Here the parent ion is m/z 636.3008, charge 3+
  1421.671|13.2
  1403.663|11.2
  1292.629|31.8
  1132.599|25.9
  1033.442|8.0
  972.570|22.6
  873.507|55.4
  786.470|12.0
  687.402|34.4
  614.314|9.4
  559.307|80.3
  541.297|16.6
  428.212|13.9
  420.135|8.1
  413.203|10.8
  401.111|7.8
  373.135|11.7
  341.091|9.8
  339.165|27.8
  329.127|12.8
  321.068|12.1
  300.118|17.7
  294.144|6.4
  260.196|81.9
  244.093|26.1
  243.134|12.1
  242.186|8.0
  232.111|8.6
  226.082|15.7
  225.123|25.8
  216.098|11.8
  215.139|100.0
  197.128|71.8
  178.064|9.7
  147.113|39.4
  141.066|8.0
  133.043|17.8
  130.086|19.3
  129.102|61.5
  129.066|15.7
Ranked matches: {"ELNEEC[+57.0215]C[+57.0215]VSVKPSDLK": "99%"}
Modified residues: carbamidomethylation on C6 and carbamidomethylation on C7; Calculated mass: 1905.8812 Da; Precursor mass error: -0.3 ppm; Bonds covered: 11 of 15; Precursor neutral mass: 1905.881 Da; Order not shown by the fragments: E1-L2, N3-E4, P12-D14
Peak annotations: 147.113 y1; 260.196 y2; 559.307 y5; 687.402 y6; 786.470 y7; 873.507 y8; 972.570 y9; 1132.599 y10; 1292.629 y11; 1421.671 y12; 243.134 b2; 129.102 y1-H2O; 130.086 y1-NH3; 242.186 y2-H2O; 541.297 y5-H2O; 1403.663 y12-H2O; 225.123 b2-H2O; 339.165 b3-H2O; 215.139 a2; 216.098 internal-NE-CO; 226.082 internal-NE-H2O; 244.093 internal-NE; 300.118 internal-PSD; 321.068 internal-C[+57.0215]C[+57.0215]; 373.135 internal-NEE; 413.203 internal-PSDL; 420.135 internal-C[+57.0215]C[+57.0215]V; 428.212 internal-KPSD; 133.043 imm(C(cam))

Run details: The study's record names Spodoptera frugiperda and Trichoplusia ni. Sample conditions: strain: Sf21; material: cells; extract: tryptic peptides, high pH reversed-phase prefractionated; method: MaxQuant Andromeda peak list, HCD FTMS. Proteins were digested with trypsin. Processing: isotope clusters collapsed and converted to charge 1; other peaks left as measured.